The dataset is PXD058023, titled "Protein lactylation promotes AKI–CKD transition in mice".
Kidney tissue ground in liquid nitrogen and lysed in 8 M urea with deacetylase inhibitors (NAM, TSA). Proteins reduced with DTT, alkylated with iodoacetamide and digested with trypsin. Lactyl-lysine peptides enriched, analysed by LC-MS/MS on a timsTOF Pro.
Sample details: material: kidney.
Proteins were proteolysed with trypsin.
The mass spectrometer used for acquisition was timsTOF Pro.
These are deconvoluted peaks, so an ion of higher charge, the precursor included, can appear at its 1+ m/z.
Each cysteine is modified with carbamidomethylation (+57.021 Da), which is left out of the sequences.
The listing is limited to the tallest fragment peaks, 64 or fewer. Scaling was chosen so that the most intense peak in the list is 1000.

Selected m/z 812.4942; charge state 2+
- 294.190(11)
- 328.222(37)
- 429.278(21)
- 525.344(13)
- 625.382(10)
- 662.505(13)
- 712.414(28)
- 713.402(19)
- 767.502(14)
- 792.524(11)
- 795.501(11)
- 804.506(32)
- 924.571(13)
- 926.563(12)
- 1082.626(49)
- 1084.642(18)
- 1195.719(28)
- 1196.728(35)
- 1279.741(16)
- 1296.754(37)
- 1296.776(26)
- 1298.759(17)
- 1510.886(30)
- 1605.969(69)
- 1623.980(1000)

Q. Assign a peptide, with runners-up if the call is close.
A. LK(hib)TLGTLVSHVTLR, 90%

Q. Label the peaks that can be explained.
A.
* 328.222 = b2
* 429.278 = b3
* 625.382 = y5
* 712.414 = y6
* 795.501 = b7-H2O
* 924.571 = y8
* 1082.626 = y10
* 1195.719 = y11
* 1196.728 = y11 13C
* 1279.741 = y12-NH3
* 1296.754 = y12
* 1510.886 = y13
* 1623.980 = p

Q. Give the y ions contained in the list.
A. y5, y6, y8, y10, y11, y12 and y13.